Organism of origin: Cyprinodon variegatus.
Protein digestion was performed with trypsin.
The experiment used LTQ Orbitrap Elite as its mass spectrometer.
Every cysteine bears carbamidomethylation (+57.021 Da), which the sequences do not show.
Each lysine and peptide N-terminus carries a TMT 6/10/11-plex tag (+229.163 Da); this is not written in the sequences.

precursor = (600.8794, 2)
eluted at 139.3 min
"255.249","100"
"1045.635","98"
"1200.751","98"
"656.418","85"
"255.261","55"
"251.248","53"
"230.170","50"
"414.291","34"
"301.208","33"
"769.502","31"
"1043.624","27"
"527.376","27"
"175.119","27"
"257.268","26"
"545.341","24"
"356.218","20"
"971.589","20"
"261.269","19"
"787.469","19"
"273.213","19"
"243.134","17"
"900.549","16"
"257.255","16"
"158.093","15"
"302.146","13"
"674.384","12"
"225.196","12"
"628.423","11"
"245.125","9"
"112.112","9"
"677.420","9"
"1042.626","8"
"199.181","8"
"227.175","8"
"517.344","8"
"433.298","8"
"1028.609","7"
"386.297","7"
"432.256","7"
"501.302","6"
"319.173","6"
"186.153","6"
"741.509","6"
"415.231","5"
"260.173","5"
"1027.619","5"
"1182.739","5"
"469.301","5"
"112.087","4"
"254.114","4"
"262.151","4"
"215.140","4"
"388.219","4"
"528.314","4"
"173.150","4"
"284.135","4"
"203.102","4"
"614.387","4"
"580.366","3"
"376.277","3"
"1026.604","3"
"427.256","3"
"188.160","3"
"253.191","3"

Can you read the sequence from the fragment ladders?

The precursor, m/z 600.8794 with charge state 2+, has neutral mass 1199.744 Da.

With water plus a proton (19.018) as the starting point, the y ladder from the C-terminus reads:
y1 175.119: +156.101 = R
y2 262.151: +87.032 = S
y3 319.173: +57.022 = G
y4 432.256: +113.083 = L/I
y5 545.341: +113.085 = L/I
y6 674.384: +129.043 = E
y7 787.469: +113.085 = L/I
y8 900.549: +113.080 = L/I
Beyond the last y ion, up to the whole peptide (MH+): 300.20 = A with the terminal +229.16

b-ion series, N-terminus onward, starting at 1.007 (a proton):
b1 301.208: +300.201 = A with the terminal +229.16
b2 414.291: +113.083 = L/I
b3 527.376: +113.085 = L/I
b4 656.418: +129.042 = E
b5 769.502: +113.084 = L/I

Matched peptide: AIIELLGSR. Calculated mass: 1199.744 Da. Caveat: nothing in these steps tells L from I.

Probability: 99%
Peak assignments:
| m/z | ion |
|---|---|
| 112.087 | imm. R-NH3 |
| 158.093 | y1-NH3+ |
| 175.119 | y1+ |
| 230.170 | cleaved tag |
| 245.125 | y2-NH3+ |
| 262.151 | y2+ |
| 273.213 | a1+ |
| 301.208 | b1+ |
| 302.146 | y3-NH3+ |
| 319.173 | y3+ |
| 356.218 | internal-IIE |
| 386.297 | a2+ |
| 414.291 | b2+ |
| 415.231 | y4-NH3+ |
| 432.256 | y4+ |
| 469.301 | internal-IIEL |
| 527.376 | b3+ |
| 528.314 | y5-NH3+ |
| 545.341 | y5+ |
| 628.423 | a4+ |
| 656.418 | b4+ |
| 674.384 | y6+ |
| 741.509 | a5+ |
| 769.502 | b5+ |
| 787.469 | y7+ |
| 900.549 | y8+ |
| 1200.751 | precursor+ |